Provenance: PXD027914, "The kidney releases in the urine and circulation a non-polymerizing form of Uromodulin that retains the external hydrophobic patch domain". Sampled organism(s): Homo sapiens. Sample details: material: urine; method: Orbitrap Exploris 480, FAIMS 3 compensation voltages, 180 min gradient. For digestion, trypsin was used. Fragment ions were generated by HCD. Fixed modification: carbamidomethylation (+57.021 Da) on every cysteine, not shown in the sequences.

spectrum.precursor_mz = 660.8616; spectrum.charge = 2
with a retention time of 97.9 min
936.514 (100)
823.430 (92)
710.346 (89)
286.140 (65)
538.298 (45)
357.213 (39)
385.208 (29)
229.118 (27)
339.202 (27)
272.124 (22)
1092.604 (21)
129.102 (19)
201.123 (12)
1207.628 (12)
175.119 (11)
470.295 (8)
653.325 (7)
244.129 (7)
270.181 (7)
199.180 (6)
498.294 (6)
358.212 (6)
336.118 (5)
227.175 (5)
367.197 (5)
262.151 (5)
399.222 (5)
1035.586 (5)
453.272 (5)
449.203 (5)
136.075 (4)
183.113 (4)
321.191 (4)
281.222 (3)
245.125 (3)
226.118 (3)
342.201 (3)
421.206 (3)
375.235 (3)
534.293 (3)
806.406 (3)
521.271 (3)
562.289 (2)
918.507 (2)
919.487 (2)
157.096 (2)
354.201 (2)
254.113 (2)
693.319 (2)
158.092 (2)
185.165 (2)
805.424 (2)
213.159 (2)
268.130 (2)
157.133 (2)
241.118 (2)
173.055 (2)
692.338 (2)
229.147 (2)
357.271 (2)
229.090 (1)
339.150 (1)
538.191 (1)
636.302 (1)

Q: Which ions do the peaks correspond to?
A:
- y1, 175.119
- y2, 262.151
- y3, 375.235
- y4, 538.298
- y5, 653.325
- y6, 710.346
- y7, 823.430
- y8, 936.514
- y9, 1035.586
- y10, 1092.604
- y11, 1207.628
- b2, 229.118
- b3, 286.140
- b4, 385.208
- b5, 498.294
- y1-NH3, 158.092
- y2-NH3, 245.125
- y3-NH3, 358.212
- y4-NH3, 521.271
- y5-NH3, 636.302
- y6-H2O, 692.338
- y6-NH3, 693.319
- y7-H2O, 805.424
- y7-NH3, 806.406
- y8-H2O, 918.507
- y8-NH3, 919.487
- b3-H2O, 268.130
- b4-H2O, 367.197
- a2, 201.123
- a4, 357.213
- a5, 470.295
- int(GV-CO), 129.102
- int(GV), 157.096
- int(DG), 173.055
- int(VI-CO), 185.165
- int(IL-CO), 199.180
- int(VI), 213.159
- int(IL), 227.175
- int(GVI), 270.181
- int(DGV), 272.124
- int(GDY), 336.118
- int(ILGD), 399.222
- int(LGDY), 449.203
- Imm-Y, 136.075

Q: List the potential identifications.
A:
- LDGVILGDYLSR | almost certain, 99%

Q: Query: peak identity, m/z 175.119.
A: At m/z 175.119: y1, corresponding to the last residue (R), charge 1+.

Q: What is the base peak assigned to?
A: m/z 936.514 is assigned as y8, that is, the last 8 residues (ILGDYLSR), charge 1+.

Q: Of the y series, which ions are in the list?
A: y1, y2, y3, y4, y5, y6, y7, y8, y9, y10 and y11.